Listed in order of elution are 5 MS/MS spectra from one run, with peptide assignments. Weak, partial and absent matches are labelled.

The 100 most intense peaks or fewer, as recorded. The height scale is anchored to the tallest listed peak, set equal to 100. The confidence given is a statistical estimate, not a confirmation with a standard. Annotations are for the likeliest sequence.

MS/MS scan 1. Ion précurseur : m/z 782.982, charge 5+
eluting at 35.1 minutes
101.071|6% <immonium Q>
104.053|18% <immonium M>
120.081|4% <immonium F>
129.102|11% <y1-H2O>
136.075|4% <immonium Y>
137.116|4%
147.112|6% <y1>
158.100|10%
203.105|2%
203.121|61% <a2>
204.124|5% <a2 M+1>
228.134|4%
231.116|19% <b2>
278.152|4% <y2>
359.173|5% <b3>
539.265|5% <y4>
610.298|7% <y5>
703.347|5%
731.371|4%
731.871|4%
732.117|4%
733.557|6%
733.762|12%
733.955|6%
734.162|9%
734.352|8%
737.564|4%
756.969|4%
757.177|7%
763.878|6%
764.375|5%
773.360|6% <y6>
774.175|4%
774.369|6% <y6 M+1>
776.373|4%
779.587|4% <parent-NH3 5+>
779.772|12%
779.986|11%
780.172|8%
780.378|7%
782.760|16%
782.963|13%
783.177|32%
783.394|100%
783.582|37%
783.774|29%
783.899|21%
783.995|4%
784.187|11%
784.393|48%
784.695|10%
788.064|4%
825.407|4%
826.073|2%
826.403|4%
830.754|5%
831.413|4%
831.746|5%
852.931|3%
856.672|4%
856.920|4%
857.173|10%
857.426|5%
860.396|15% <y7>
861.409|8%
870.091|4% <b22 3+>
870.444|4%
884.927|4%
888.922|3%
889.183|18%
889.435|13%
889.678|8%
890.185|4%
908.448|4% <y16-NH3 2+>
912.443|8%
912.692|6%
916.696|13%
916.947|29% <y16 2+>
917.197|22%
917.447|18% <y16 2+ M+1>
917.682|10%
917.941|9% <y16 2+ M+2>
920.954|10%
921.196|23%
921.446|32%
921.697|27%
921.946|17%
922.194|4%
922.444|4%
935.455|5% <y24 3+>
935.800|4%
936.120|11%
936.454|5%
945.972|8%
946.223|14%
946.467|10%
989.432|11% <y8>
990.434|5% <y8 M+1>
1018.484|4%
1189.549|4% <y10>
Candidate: MVQEAEKYKAEDEKQRDKVSSKNSLESYAFNMK (secure)
From protein: Heat shock cognate 71 kDa protein (HSPA8, P11142) | Neutral mass: 3909.874 Da

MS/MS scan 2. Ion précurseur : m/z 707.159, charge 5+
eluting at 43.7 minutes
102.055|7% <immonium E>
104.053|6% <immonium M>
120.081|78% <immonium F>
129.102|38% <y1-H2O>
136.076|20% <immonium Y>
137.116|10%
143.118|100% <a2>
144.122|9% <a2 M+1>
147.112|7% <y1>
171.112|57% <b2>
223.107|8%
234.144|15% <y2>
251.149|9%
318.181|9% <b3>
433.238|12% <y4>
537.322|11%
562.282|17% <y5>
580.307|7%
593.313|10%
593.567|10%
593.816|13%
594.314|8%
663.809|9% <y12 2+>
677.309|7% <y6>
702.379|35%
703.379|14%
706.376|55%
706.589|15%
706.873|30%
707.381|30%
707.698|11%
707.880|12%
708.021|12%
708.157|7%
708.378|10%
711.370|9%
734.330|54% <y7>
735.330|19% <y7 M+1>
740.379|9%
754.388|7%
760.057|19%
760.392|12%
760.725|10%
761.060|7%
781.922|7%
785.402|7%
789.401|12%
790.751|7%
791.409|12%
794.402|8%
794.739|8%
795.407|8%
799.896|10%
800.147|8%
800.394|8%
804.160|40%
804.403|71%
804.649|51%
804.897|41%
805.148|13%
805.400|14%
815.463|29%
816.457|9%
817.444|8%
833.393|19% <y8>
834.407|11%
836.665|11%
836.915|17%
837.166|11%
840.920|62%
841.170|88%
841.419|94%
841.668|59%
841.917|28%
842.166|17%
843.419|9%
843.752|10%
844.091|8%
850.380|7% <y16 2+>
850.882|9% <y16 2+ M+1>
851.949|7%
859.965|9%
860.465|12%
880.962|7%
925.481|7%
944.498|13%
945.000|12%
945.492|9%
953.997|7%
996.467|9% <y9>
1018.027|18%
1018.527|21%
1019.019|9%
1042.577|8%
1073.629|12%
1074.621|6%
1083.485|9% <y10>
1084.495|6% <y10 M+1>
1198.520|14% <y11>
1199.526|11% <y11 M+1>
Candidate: AVFPSIVGRPRHQGVMVGMGQKDSYVGDEAQSK as its M+1 isotope (probable)
Neutral mass: 3530.759 Da (M+1 peak)

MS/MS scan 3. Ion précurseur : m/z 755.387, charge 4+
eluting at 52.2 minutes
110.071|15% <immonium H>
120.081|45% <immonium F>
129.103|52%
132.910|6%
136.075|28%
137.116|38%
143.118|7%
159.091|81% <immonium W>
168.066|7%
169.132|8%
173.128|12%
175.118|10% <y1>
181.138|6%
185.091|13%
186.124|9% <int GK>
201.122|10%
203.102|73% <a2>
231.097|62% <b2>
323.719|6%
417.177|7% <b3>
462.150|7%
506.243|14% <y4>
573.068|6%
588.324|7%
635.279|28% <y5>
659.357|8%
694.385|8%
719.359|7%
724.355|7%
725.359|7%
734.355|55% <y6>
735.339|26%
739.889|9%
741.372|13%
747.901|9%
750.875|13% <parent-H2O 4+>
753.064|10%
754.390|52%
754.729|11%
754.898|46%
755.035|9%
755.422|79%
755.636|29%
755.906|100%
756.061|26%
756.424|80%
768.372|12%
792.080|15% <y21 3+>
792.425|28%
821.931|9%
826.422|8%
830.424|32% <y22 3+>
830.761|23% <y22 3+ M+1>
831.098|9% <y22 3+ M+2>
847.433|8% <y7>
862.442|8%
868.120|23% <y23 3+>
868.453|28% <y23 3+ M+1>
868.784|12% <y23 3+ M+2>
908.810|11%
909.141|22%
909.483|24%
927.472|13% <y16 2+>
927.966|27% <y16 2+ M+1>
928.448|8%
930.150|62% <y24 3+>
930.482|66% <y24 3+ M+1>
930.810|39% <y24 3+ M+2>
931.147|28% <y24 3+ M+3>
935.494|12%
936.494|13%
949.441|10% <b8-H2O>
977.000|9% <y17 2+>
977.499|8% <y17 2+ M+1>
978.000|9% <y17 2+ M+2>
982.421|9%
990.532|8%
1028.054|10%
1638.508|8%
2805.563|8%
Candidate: TEWLDGKHVVFGKVKEGM[+15.9949]NIVEAMER (probable)
From protein: Peptidyl-prolyl cis-trans isomerase A (PPIA, P62937) | Neutral mass: 3017.519 Da

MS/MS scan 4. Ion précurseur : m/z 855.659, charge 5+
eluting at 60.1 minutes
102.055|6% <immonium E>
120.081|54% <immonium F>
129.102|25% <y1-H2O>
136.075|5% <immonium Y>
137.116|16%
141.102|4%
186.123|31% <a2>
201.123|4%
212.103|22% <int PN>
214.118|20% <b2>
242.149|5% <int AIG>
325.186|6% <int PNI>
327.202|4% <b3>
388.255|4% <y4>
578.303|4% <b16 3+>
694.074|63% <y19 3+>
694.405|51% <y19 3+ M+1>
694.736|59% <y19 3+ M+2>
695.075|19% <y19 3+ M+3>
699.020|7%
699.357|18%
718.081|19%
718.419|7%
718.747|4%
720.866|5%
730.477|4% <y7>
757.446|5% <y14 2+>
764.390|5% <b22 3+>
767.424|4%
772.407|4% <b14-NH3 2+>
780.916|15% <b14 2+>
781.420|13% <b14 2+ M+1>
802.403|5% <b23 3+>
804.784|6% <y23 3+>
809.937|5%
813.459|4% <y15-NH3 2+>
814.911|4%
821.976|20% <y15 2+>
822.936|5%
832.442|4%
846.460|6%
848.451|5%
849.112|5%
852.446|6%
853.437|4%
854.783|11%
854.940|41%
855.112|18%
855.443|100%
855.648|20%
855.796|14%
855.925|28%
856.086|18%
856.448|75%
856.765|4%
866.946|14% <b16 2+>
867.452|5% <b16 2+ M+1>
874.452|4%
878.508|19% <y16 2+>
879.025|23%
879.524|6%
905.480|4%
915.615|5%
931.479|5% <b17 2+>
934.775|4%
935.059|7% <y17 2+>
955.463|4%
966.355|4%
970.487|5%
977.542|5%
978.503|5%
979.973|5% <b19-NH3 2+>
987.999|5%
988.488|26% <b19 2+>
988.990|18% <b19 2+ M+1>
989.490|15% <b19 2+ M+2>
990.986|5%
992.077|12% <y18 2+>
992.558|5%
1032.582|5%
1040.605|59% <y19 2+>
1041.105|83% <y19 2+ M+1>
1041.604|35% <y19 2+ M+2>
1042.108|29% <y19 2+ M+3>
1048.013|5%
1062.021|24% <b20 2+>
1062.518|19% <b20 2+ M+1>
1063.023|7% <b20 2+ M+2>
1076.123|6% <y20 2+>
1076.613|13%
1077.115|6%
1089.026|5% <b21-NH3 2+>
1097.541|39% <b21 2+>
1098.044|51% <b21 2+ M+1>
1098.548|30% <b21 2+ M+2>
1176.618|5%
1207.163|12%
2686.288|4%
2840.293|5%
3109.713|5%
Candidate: NVIKEKYGKDATNVGDEGGFAPNILENKEGLELLKTAIGK as its M+1 isotope (favoured) / NVIKEKYGKDATNVGDEGGFAPN[+0.9840]ILENKEGLELLKTAIGK (outside chance)
A deamidated peptide is hard to tell from a heavier isotope of the unmodified one.
From protein: Alpha-enolase (ENO1, P06733) | Neutral mass: 4273.259 Da (M+1 peak)

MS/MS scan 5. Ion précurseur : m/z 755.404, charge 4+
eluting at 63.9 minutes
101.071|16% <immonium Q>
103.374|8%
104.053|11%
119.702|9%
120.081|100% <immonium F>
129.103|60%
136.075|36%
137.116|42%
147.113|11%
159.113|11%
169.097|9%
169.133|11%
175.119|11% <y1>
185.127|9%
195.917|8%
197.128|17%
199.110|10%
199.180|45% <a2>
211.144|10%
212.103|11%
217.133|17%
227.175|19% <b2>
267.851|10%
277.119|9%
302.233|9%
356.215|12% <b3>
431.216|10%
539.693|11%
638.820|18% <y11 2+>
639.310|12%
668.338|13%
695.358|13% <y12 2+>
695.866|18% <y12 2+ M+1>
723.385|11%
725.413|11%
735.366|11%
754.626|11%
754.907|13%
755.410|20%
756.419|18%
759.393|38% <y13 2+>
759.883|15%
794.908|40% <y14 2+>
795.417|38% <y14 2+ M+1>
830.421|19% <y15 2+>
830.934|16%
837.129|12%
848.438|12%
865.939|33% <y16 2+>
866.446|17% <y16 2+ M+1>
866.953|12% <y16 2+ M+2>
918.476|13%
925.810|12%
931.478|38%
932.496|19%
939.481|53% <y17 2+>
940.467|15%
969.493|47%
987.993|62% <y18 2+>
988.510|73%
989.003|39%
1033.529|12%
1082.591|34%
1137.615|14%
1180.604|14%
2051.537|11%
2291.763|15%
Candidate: LLEFNQGKLPFAAAQIGNSFRNEISPR as its M+1 isotope (probable)
From protein: Glycine--tRNA ligase (GARS1, P41250) | Neutral mass: 3017.587 Da (M+1 peak)

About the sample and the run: The material is from Homo sapiens. The protease here was trypsin. The fragmentation method was HCD.